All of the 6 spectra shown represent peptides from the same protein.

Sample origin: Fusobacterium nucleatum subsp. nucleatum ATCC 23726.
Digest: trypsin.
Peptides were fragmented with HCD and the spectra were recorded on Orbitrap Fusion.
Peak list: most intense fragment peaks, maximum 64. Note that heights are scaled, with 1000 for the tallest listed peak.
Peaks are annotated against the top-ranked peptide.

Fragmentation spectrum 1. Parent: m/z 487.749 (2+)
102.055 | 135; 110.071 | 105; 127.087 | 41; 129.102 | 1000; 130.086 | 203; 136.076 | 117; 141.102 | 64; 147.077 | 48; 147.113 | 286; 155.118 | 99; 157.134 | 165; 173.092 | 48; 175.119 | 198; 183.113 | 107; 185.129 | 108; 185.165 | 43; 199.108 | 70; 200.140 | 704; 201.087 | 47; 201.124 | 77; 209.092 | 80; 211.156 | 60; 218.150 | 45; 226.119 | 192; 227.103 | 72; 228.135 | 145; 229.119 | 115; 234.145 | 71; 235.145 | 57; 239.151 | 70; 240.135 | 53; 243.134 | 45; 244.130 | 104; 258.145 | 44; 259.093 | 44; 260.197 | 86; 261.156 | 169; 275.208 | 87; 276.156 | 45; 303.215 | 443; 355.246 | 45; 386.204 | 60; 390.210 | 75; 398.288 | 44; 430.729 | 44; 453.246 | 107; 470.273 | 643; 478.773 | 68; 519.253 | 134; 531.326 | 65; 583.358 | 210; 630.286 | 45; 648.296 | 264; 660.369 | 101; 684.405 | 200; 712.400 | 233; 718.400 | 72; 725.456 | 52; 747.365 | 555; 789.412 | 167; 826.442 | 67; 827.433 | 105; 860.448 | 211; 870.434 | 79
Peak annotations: 175.12 [y1 +R], 390.21 [y3 +TN], 519.25 [y4 +E], 648.30 [y5 +E], 747.37 [y6 +V], 860.45 [y7 +I], 430.73 [y7++], 228.14 [b2 +NI], 630.29 [y5-H2O], 200.14 [a2], 102.06 [immonium E]
Proposed sequence: NIVEETNR
Assignment confidence: near certain
Likely also present: RVVDLENK (2+, m/z 486.78): 147.11 [y1], 261.16 [y2], 355.25 [b3], 470.27 [b4], 583.36 [b5], 712.40 [b6], 826.44 [b7]

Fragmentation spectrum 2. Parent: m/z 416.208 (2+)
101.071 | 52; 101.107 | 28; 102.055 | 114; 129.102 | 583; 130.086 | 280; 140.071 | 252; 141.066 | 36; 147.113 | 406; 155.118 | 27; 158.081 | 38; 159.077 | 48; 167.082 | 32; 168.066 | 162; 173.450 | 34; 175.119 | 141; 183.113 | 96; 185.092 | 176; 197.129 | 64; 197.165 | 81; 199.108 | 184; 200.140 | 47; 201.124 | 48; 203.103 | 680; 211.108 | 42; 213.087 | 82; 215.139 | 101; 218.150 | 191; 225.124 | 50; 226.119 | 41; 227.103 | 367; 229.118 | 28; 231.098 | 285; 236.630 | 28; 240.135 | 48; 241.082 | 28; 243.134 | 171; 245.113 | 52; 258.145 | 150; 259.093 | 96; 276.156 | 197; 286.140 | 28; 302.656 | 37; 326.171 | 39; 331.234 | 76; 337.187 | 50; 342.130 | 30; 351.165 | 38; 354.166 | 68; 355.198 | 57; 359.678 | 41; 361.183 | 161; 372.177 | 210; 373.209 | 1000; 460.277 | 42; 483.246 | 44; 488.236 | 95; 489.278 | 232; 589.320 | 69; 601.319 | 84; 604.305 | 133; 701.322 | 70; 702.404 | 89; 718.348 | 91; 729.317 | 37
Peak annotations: 147.11 [y1 +K], 276.16 [y2 +E], 373.21 [y3 +P], 488.24 [y4 +D], 601.32 [y5 +L], 231.10 [b2 +TE], 129.10 [y1-H2O], 130.09 [y1-NH3], 258.15 [y2-H2O], 355.20 [y3-H2O], 213.09 [b2-H2O], 326.17 [b3-H2O], 203.10 [a2], 199.11 [internal PE-CO], 201.12 [internal LD-CO], 215.14 [internal EL-CO], 225.12 [internal EL-H2O], 227.10 [internal PE], 229.12 [internal LD], 243.13 [internal EL], 342.13 [internal DPE], 101.11 [immonium K], 102.06 [immonium E]
Proposed sequence: TELDPEK
Assignment confidence: near certain

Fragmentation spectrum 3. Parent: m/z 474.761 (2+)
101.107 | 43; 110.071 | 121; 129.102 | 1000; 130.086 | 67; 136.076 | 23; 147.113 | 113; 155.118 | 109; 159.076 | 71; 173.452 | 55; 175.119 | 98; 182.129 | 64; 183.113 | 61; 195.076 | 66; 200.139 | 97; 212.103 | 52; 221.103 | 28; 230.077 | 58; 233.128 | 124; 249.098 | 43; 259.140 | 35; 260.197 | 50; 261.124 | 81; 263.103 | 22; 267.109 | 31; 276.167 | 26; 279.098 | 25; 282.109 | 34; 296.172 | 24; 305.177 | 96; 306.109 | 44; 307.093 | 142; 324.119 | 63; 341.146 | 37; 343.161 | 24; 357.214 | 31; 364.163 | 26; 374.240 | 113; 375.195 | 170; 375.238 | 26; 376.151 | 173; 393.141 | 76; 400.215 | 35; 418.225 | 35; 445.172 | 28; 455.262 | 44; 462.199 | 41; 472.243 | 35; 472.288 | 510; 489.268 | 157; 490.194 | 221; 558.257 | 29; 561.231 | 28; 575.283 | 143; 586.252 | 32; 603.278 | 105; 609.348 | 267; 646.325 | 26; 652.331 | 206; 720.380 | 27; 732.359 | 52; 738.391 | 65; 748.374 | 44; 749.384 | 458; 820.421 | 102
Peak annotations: 147.11 [y1 +K], 260.20 [y2 +L], 374.24 [y3 +N], 489.27 [y4 +D], 652.33 [y5 +Y], 749.38 [y6 +P], 375.20 [y6++], 820.42 [y7 +A], 200.14 [b2 +KA], 575.28 [b5 +PYD], 129.10 [y1-H2O], 130.09 [y1-NH3], 357.21 [y3-NH3], 472.24 [y4-NH3], 732.36 [y6-NH3], 182.13 [b2-H2O], 183.11 [b2-NH3], 558.26 [b5-NH3], 101.11 [a1], 343.16 [internal DNL], 376.15 [internal PYD], 393.14 [internal YDN], 490.19 [internal PYDN], 603.28 [internal PYDNL], 136.08 [immonium Y]
Proposed sequence: KAPYDNLK
Assignment confidence: near certain

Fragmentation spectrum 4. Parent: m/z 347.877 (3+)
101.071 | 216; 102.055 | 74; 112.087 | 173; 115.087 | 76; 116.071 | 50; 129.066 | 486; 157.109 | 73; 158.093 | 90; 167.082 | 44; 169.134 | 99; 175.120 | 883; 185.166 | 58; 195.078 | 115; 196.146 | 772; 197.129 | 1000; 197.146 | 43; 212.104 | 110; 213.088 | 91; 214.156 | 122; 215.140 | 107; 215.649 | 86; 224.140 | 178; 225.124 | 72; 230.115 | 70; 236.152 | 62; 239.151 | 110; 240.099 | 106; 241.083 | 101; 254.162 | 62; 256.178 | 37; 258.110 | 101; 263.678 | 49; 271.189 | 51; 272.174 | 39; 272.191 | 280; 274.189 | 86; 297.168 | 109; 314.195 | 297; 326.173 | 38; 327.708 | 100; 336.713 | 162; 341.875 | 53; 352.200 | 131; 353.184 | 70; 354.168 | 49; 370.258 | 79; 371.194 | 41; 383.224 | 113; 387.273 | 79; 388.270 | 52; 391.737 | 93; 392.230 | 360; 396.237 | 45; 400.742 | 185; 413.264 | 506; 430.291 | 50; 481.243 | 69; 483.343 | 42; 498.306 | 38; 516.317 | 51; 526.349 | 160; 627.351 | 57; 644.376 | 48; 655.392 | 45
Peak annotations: 175.12 [y1 +R], 430.29 [y3 +VR], 215.65 [y3++], 272.19 [y4++ +I], 336.71 [y5++ +E], 400.74 [y6++ +Q], 157.11 [y1-H2O], 158.09 [y1-NH3], 314.20 [y2-NH3], 413.26 [y3-NH3], 526.35 [y4-NH3], 263.68 [y4-NH3++], 655.39 [y5-NH3], 327.71 [y5-H2O++], 391.74 [y6-H2O++], 392.23 [y6-NH3++], 224.14 [b2-H2O], 225.12 [b2-NH3], 352.20 [b3-H2O], 353.18 [b3-NH3], 481.24 [b4-H2O], 101.07 [a1], 214.16 [a2], 341.88 [parent-H2O+++], 230.12 [internal QE-CO], 240.10 [internal QE-H2O], 256.18 [internal VR], 258.11 [internal QE], 371.19 [internal IQE], 498.31 [internal EIVR], 102.06 [immonium E], 112.09 [immonium R-NH3]
Proposed sequence: QIQEIVRR
Assignment confidence: near certain

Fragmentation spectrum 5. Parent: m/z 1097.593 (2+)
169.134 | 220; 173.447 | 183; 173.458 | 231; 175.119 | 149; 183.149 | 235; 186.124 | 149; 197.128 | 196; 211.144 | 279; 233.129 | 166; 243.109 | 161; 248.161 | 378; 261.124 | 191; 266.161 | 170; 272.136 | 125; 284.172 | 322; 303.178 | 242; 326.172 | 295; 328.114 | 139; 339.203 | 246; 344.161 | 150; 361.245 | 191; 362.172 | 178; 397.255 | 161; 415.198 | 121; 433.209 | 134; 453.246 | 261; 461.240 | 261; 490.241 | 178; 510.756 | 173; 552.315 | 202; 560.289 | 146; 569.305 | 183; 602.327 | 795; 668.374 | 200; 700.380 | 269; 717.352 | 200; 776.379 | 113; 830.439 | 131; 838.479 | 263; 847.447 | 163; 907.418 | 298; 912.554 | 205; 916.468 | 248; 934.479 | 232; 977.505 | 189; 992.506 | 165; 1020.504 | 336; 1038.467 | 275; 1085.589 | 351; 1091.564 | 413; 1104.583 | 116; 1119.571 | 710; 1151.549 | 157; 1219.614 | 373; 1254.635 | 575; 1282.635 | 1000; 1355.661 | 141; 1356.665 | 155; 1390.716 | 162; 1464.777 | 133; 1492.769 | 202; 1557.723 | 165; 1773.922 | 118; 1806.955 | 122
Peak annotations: 248.16 [y2 +TK], 361.25 [y3 +I], 912.55 [y8], 272.14 [b2 +RD], 776.38 [b6], 907.42 [b7 +M], 1020.50 [b8 +I], 1119.57 [b9 +V], 560.29 [b9++], 1282.64 [b10 +Y], 1492.77 [b12 +PL], 992.51 [a8], 1254.64 [a10], 1464.78 [a12], 326.17 [internal DIP], 339.20 [internal PLQ], 453.25 [internal PLQN], 552.32 [internal PLQNV]
Proposed sequence: RDIPMYMIVYPLQNVITK
Assignment confidence: near certain
Likely also present: IPYTAFAGKEPMPVEVSDTYNFLDGLEQR (3+, m/z 1096.54): 175.12 [y1], 211.14 [b2], 303.18 [y2], 602.33 [y5], 717.35 [y6], 830.44 [y7], 977.51 [y8], 1355.66 [y11], 1557.72 [y13]

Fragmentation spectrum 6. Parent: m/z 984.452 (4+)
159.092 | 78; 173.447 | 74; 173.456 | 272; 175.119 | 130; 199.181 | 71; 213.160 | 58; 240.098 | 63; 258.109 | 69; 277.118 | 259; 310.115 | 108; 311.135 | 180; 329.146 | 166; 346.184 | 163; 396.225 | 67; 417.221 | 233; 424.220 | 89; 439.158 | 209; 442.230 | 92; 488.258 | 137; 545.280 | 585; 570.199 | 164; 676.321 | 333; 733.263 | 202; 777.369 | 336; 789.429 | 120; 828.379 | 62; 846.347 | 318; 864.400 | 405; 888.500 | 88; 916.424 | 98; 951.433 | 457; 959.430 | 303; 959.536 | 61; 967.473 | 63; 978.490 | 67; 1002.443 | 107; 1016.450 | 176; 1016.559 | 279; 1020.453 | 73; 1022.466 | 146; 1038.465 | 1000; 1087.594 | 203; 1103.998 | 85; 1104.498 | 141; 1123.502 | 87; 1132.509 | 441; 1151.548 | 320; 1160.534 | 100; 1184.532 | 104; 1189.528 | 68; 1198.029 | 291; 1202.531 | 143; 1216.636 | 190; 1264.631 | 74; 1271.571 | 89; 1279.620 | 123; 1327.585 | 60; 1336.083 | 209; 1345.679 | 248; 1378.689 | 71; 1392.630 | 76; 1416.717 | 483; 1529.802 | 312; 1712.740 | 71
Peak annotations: 175.12 [y1 +R], 346.18 [y3 +GN], 417.22 [y4 +A], 488.26 [y5 +A], 545.28 [y6 +G], 676.32 [y7 +M], 777.37 [y8 +T], 864.40 [y9 +S], 951.43 [y10 +S], 1038.47 [y11 +S], 1151.55 [y12 +I], 1264.63 [y13 +L], 310.12 [b3 +GDH], 439.16 [b4 +E], 570.20 [b5 +M], 733.26 [b6 +Y], 846.35 [b7 +L], 959.43 [b8 +L], 1016.45 [b9 +G], 1202.53 [b10 +W], 916.42 [b16++], 1022.47 [b18++ +PD], 1104.00 [b19++ +Y], 1132.51 [b20++ +G], 1198.03 [b21++ +M], 1271.57 [b22++ +F], 1336.08 [b23++ +E], 1392.63 [b24++ +L], 1020.45 [y11-H2O], 1184.53 [b10-H2O], 1123.50 [b20-H2O++], 277.12 [internal FE], 159.09 [immonium W], 1104.50 [b19++ isotope]
Proposed sequence: GDHEMYLLGWGTVTRDPDYGMFELISSSTMGAAGNR
Assignment confidence: near certain

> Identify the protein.
ABC transporter, substrate-binding protein, family 5 (oppA3, D5RBV3).

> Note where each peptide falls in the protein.
NIVEETNR (227-234), KAPYDNLK (282-289), GDHEMYLLGWGTVTRDPDYGMFELISSSTMGAAGNR (399-434), TELDPEK (451-457), QIQEIVRR (464-471), RDIPMYMIVYPLQNVITK (471-488).

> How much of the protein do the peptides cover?
Coverage 16% (84/511 residues).